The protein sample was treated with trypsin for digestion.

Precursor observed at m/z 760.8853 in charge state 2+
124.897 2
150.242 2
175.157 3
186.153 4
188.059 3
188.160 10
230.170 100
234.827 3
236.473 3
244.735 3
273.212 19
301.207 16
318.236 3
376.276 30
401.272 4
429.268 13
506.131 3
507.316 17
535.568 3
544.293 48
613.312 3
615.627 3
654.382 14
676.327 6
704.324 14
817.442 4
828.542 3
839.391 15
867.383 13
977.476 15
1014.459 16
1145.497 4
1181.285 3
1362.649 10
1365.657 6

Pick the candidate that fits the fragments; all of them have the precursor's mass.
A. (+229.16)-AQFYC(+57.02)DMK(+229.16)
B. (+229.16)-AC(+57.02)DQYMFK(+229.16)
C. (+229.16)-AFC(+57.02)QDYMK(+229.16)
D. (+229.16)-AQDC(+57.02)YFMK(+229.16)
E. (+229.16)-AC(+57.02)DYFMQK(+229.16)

Pick D, (+229.16)-AQDC(+57.02)YFMK(+229.16).

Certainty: confident
Fragment annotation: cleaved tag 230.170; b3 544.293; y1 376.276; a1 273.212; y2 507.316; b1 301.207; b6 1014.459; y5 977.476; a5 839.391; b4 704.324; y3 654.382; b5 867.383; b2 429.268; a4 676.327; a2 401.272; b7 1145.497; y4 817.442